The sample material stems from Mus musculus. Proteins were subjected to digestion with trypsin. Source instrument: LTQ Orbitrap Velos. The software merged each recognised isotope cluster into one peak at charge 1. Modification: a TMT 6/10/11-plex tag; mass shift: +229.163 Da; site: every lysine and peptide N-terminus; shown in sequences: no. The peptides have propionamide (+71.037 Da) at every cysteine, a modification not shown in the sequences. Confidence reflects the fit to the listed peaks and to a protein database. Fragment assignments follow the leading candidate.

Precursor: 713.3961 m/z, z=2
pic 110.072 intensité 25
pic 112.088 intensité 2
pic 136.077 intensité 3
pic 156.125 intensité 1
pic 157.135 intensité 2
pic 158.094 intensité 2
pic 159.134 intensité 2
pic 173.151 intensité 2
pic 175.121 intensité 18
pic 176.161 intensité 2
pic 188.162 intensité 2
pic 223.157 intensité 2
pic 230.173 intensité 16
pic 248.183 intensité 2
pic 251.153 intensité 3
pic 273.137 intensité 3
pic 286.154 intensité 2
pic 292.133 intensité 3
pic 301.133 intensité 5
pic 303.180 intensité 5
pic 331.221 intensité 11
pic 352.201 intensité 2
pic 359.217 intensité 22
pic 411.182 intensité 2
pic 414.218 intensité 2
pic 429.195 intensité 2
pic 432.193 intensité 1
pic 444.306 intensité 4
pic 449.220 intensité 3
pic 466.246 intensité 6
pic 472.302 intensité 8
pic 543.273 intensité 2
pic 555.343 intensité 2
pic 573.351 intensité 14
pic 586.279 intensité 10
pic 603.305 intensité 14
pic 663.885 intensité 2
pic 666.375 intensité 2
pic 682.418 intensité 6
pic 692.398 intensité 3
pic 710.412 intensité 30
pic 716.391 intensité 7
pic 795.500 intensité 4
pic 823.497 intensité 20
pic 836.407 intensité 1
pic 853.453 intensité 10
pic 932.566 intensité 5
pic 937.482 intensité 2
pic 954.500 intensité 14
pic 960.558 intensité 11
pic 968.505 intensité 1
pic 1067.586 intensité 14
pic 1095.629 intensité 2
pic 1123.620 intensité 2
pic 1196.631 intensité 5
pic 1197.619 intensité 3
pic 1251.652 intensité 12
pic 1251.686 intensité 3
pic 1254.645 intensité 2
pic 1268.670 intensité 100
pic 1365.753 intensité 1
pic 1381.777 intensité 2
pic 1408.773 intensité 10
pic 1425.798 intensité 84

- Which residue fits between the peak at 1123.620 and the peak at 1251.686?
  The difference is 128.066, which corresponds to glutamine (Q), residue mass 128.059.

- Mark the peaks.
  175.12 → y1
303.18 → y2
466.25 → y3
603.31 → y4
716.39 → y5
853.45 → y6
954.50 → y7
1067.59 → y8
359.22 → b1
472.30 → b2
573.35 → b3
710.41 → b4
823.50 → b5
960.56 → b6
1123.62 → b7
1251.69 → b8
158.09 → y1-NH3
286.15 → y2-NH3
449.22 → y3-NH3
586.28 → y4-NH3
937.48 → y7-NH3
555.34 → b3-H2O
692.40 → b4-H2O
331.22 → a1
444.31 → a2
682.42 → a4
795.50 → a5
932.57 → a6
1095.63 → a7
1425.80 → parent
223.16 → internal HI-CO
251.15 → internal HI
273.14 → internal HY-CO
292.13 → internal YQ
301.13 → internal HY
352.20 → internal ITH
414.22 → internal IHY
429.20 → internal HYQ
110.07 → H immonium
112.09 → R-NH3 immonium
136.08 → Y immonium
230.17 → cleaved tag

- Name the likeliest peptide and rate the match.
  EITHIHYQR
Confidence: confident, 99%

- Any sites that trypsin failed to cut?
  No, none.

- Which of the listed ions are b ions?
  b1, b2, b3, b4, b5, b6, b7 and b8.